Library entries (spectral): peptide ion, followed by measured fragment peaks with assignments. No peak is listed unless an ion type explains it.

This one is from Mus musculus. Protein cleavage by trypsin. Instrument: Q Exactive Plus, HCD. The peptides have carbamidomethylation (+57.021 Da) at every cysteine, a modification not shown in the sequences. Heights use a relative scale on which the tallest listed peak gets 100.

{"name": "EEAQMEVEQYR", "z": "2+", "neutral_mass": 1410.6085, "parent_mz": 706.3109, "ms2": [[101.071,13,"Imm-Q"],[102.055,12,"a1"],[136.076,7,"Imm-Y"],[158.092,4,"y1-NH3"],[175.119,20,"y1"],[183.076,9,"internal-EA-H2O"],[200.102,38,"internal-AQ"],[201.086,3,"internal-EA"],[231.097,27,"a2"],[241.081,24,"b2-H2O"],[243.079,4,"internal-ME-H2O"],[259.092,27,"b2"],[261.090,7,"internal-ME"],[311.135,7,"internal-EAQ-H2O"],[312.118,28,"b3-H2O"],[321.154,7,"y2-NH3"],[329.144,19,"internal-EAQ"],[330.126,8,"b3"],[338.181,15,"y2"],[440.176,22,"b4-H2O"],[449.213,5,"y3-NH3"],[458.187,8,"b4"],[460.182,5,"internal-EAQM"],[466.240,19,"y3"],[532.746,11,"y8-H2O(2+)"],[571.217,10,"b5-H2O"],[589.228,5,"b5"],[595.282,49,"y4"],[694.350,55,"y5"],[805.379,14,"y6-H2O"],[823.392,82,"y6"],[954.432,100,"y7"],[1065.466,16,"y8-NH3"],[1082.491,22,"y8"],[1153.524,29,"y9"]]}
ID confidence: 0.99